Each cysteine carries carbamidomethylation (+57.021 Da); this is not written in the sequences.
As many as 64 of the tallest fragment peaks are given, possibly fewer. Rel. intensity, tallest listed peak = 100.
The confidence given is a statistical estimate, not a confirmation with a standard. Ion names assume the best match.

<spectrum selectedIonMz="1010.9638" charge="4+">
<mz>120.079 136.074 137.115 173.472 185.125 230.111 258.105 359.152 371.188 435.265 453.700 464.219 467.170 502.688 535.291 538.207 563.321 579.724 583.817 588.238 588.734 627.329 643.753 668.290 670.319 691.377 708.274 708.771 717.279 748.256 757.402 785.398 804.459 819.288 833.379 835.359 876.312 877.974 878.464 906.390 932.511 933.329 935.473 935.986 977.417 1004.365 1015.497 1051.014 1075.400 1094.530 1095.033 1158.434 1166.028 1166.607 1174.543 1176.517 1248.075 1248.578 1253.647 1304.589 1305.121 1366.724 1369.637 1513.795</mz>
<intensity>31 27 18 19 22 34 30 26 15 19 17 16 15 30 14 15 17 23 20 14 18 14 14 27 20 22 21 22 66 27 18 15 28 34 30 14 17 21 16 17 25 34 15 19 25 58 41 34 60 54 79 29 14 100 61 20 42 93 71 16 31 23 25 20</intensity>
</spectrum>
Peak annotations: immonium F = 120.079, y1 = 185.125, int(TQ) = 230.111, int(QE) = 258.105, int(TQE) = 359.152, int(QEL) = 371.188, y3 = 435.265, b10-H3PO4^2 = 453.700, b4-H3PO4 = 464.219, b9^2 = 467.170, b10^2 = 502.688, y8^2 = 535.291, b11^2 = 538.207, y4 = 563.321, b12-H2O^2 = 579.724, y9^2 = 583.817, b12^2 = 588.734, y10^2 = 627.329, b13-H2O^2 = 643.753, b14-H3PO4^2 = 668.290, y5 = 691.377, b14-H2O^2 = 708.274, b14-NH3^2 = 708.771, b14^2 = 717.279, b6 = 748.256, y12^2 = 757.402, y6 = 804.459, b7 = 819.288, b9-H3PO4 = 835.359, b8 = 876.312, y14^2 = 877.974, y14^2 13C = 878.464, b10-H3PO4 = 906.390, y7 = 932.511, b9 = 933.329, y15^2 = 935.473, y15^2 13C = 935.986, b11-H3PO4 = 977.417, b10 = 1004.365, y16^2 = 1015.497, y17^2 = 1051.014, b11 = 1075.400, y18^2 = 1094.530, y18^2 13C = 1095.033, b12-H2O = 1158.434, y19-NH3^2 = 1166.028, y9 = 1166.607, y19^2 = 1174.543, y20^2 = 1248.075, y20^2 13C = 1248.578, y10 = 1253.647, y11 = 1366.724, y12 = 1513.795
Assignment: R(+10)NNS(ph)GEAGGAATQELFCSACDQLFLSPHQLQQHLR(+10) 0.99
PTMs: a heavy SILAC label on R1, phosphorylation on S4 and a heavy SILAC label on R35 | Share of listed intensity explained: 87% | Bond coverage: 26 of 34 | Precursor neutral mass: 4039.826 Da

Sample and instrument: The sample derives from Homo sapiens. Spectra from Orbitrap Fusion.